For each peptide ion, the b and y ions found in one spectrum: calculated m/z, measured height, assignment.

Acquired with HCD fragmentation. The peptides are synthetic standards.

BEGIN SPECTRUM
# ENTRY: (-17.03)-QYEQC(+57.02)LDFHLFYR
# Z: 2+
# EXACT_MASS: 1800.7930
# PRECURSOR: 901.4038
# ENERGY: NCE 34
- [175.1190,44] (y1+)
- [275.1026,50] (b2+)
- [338.1823,49] (y2+)
- [404.1452,59] (b3+)
- [441.7347,7] (y6++)
- [485.2507,99] (y3+)
- [499.2481,3] (y7++)
- [532.2038,38] (b4+)
- [555.7902,7] (y8++)
- [598.3348,87] (y4+)
- [635.8055,16] (y9++)
- [692.2344,33] (b5+)
- [699.8348,2] (y10++)
- [735.3937,79] (y5+)
- [764.3561,3] (y11++)
- [805.3185,3] (b6+)
- [882.4621,95] (y6+)
- [920.3455,5] (b7+)
- [997.4890,100] (y7+)
- [1110.5731,59] (y8+)
- [1204.4728,13] (b9+)
- [1270.6038,57] (y9+)
- [1317.5569,5] (b10+)
- [1398.6624,11] (y10+)
- [1464.6252,3] (b11+)
- [1527.7050,1] (y11+)
END SPECTRUM

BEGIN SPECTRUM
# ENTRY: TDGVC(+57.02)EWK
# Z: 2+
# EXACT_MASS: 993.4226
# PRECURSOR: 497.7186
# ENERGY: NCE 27
- [147.1128,9] (y1+)
- [217.0819,44] (b2+)
- [274.1034,19] (b3+)
- [333.1921,22] (y2+)
- [361.1705,1] (y5++)
- [373.1718,4] (b4+)
- [389.6812,1] (y6++)
- [447.1947,3] (y7++)
- [462.2347,6] (y3+)
- [622.2654,60] (y4+)
- [662.2450,1] (b6+)
- [721.3338,11] (y5+)
- [778.3552,100] (y6+)
- [893.3822,31] (y7+)
END SPECTRUM

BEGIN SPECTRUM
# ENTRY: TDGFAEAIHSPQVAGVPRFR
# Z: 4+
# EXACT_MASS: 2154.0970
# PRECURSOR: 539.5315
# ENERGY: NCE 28
- [175.1190,1] (y1+)
- [217.0819,31] (b2+)
- [274.1034,14] (b3+)
- [322.1874,1] (y2+)
- [376.2209,2] (y10+++)
- [401.7378,2] (y7++)
- [421.1718,2] (b4+)
- [450.9178,14] (y12+++)
- [488.6125,5] (y13+++)
- [512.2916,13] (y14+++)
- [555.3057,22] (y15+++)
- [563.8276,26] (y10++)
- [575.3412,2] (y4+)
- [578.9848,71] (y16+++)
- [607.3436,39] (y11++)
- [628.0076,17] (y17+++)
- [647.0148,100] (y18+++)
- [675.8731,62] (y12++)
- [685.3571,30] (y19+++)
- [732.4152,17] (y13++)
- [767.9337,17] (y14++)
- [832.4550,10] (y15++)
- [867.9736,7] (y16++)
END SPECTRUM

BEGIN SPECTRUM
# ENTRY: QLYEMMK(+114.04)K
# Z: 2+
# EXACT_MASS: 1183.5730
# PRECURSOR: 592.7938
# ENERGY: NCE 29
- [147.1128,27] (y1+)
- [242.1499,29] (b2+)
- [326.1695,3] (y4++)
- [389.2507,50] (y2+)
- [405.2133,10] (b3+)
- [472.2224,9] (y6++)
- [520.2912,55] (y3+)
- [651.3317,83] (y4+)
- [780.3743,67] (y5+)
- [796.3368,4] (b6+)
- [943.4376,100] (y6+)
- [1056.5216,9] (y7+)
END SPECTRUM

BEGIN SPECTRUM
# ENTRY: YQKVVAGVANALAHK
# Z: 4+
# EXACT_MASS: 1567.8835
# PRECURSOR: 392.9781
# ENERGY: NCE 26
- [147.1128,21] (y1+)
- [178.1080,3] (y3++)
- [234.6501,11] (y4++)
- [260.1499,7] (b4++)
- [270.1686,11] (y5++)
- [275.1643,3] (y8+++)
- [284.1717,41] (y2+)
- [292.1292,44] (b2+)
- [309.6841,7] (b5++)
- [317.8505,4] (y10+++)
- [327.1901,15] (y6++)
- [345.2027,3] (b6++)
- [350.8733,1] (y11+++)
- [355.2088,100] (y3+)
- [362.7086,53] (y7++)
- [373.7134,8] (b7++)
- [412.2429,24] (y8++)
- [420.2242,17] (b3+)
- [423.2476,24] (b8++)
- [426.5945,8] (y13+++)
- [440.7536,73] (y9++)
- [458.7662,16] (b9++)
- [468.2929,61] (y4+)
- [476.2722,79] (y10++)
- [515.7877,17] (b10++)
- [519.2925,59] (b4+)
- [525.8063,8] (y11++)
- [539.3300,49] (y5+)
- [551.3062,11] (b11++)
- [575.3406,4] (y12++)
- [618.3610,13] (b5+)
- [653.3729,49] (y6+)
- [689.3981,5] (b6+)
- [724.4100,61] (y7+)
- [746.4196,23] (b7+)
- [823.4785,3] (y8+)
- [845.4880,12] (b8+)
- [880.4999,7] (y9+)
- [916.5251,9] (b9+)
- [951.5370,3] (y10+)
END SPECTRUM

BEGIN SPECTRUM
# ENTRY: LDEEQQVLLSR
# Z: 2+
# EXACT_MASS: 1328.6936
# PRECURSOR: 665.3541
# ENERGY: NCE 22
- [175.1190,16] (y1+)
- [229.1183,40] (b2+)
- [262.1510,88] (y2+)
- [358.1609,27] (b3+)
- [375.2350,85] (y3+)
- [422.2560,4] (y7++)
- [486.7773,3] (y8++)
- [487.2035,29] (b4+)
- [488.3191,100] (y4+)
- [551.2986,33] (y9++)
- [587.3875,54] (y5+)
- [608.8120,12] (y10++)
- [615.2620,22] (b5+)
- [715.4461,61] (y6+)
- [743.3206,20] (b6+)
- [842.3890,37] (b7+)
- [843.5047,53] (y7+)
- [955.4731,32] (b8+)
- [972.5472,31] (y8+)
- [1068.5571,21] (b9+)
- [1101.5898,22] (y9+)
- [1155.5892,4] (b10+)
- [1216.6168,13] (y10+)
END SPECTRUM

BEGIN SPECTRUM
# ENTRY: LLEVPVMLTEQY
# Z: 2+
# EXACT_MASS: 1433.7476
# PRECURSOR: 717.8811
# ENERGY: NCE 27
- [182.0812,40] (y1+)
- [227.1754,60] (b2+)
- [310.1397,49] (y2+)
- [356.2180,100] (b3+)
- [439.1823,9] (y3+)
- [455.2864,39] (b4+)
- [540.2300,25] (y4+)
- [552.3392,14] (b5+)
- [651.4076,19] (b6+)
- [653.3141,28] (y5+)
- [782.4481,35] (b7+)
- [784.3546,13] (y6+)
- [895.5322,22] (b8+)
- [980.4758,67] (y8+)
- [996.5798,10] (b9+)
- [1079.5442,7] (y9+)
- [1125.6224,3] (b10+)
- [1253.6810,5] (b11+)
END SPECTRUM

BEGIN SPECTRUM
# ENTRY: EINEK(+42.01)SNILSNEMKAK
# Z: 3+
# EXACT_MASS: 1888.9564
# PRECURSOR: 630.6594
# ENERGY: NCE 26
- [147.1128,8] (y1+)
- [218.1499,2] (y2+)
- [243.1339,8] (b2+)
- [404.2051,7] (y7++)
- [460.7471,7] (y8++)
- [477.2854,2] (y4+)
- [517.2892,2] (y9++)
- [574.3106,64] (y10++)
- [617.8267,43] (y11++)
- [702.8794,47] (y12++)
- [720.3709,6] (y6+)
- [767.4007,35] (y13++)
- [807.4029,37] (y7+)
- [824.4222,100] (y14++)
- [920.4870,19] (y8+)
- [970.4840,3] (b8+)
- [1147.6140,11] (y10+)
- [1234.6460,6] (y11+)
END SPECTRUM

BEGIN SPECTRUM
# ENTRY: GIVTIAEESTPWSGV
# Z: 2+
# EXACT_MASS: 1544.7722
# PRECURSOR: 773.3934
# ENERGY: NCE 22
- [118.0863,6] (y1+)
- [171.1128,6] (b2+)
- [175.1077,12] (y2+)
- [262.1397,21] (y3+)
- [270.1812,14] (b3+)
- [371.2289,20] (b4+)
- [484.3130,16] (b5+)
- [545.2719,100] (y5+)
- [555.3501,15] (b6+)
- [646.3195,17] (y6+)
- [684.3926,20] (b7+)
- [733.3515,14] (y7+)
- [813.4352,18] (b8+)
- [862.3941,36] (y8+)
- [991.4367,14] (y9+)
- [1001.5150,7] (b10+)
- [1062.4739,22] (y10+)
- [1276.6056,9] (y12+)
- [1284.6471,7] (b12+)
END SPECTRUM

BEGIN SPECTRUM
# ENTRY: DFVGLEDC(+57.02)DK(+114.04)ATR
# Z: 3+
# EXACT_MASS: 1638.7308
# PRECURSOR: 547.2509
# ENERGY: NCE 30
- [175.1190,22] (y1+)
- [263.1026,100] (b2+)
- [276.1666,23] (y2+)
- [347.2037,34] (y3+)
- [362.1711,7] (b3+)
- [419.1925,5] (b4+)
- [432.7032,9] (y6++)
- [490.2167,15] (y7++)
- [554.7380,30] (y8++)
- [589.3416,25] (y4+)
- [611.2800,36] (y9++)
- [639.7908,85] (y10++)
- [661.3192,3] (b6+)
- [689.3250,62] (y11++)
- [704.3686,27] (y5+)
- [864.3992,38] (y6+)
- [979.4261,75] (y7+)
- [1108.4688,43] (y8+)
- [1278.5743,5] (y10+)
END SPECTRUM

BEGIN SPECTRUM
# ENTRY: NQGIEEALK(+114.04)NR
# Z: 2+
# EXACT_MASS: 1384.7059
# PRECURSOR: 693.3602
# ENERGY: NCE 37
- [175.1190,15] (y1+)
- [243.1088,61] (b2+)
- [289.1619,18] (y2+)
- [300.1302,42] (b3+)
- [413.2143,3] (b4+)
- [531.2997,25] (y3+)
- [644.3839,23] (y4+)
- [715.4210,47] (y5+)
- [844.4636,49] (y6+)
- [973.5061,100] (y7+)
- [1086.5902,24] (y8+)
- [1143.6117,90] (y9+)
END SPECTRUM

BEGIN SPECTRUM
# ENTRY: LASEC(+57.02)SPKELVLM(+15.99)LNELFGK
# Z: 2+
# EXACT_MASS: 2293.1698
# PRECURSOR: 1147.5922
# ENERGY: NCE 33
- [147.1128,23] (y1+)
- [185.1284,9] (b2+)
- [204.1343,43] (y2+)
- [272.1605,6] (b3+)
- [351.2027,100] (y3+)
- [401.2031,6] (b4+)
- [464.2867,36] (y4+)
- [593.3293,23] (y5+)
- [648.2657,15] (b6+)
- [707.3723,26] (y6+)
- [737.8677,20] (b13++)
- [794.4097,7] (b14++)
- [820.4564,23] (y7+)
- [873.4135,7] (b8+)
- [915.9525,36] (b16++)
- [947.4943,8] (y16++)
- [967.4918,9] (y8+)
- [1002.4561,35] (b9+)
- [1055.5316,20] (y18++)
- [1080.5758,31] (y9+)
- [1214.6085,48] (b11+)
- [1292.7283,7] (y11+)
- [1327.6926,33] (b12+)
- [1646.9186,8] (y14+)
END SPECTRUM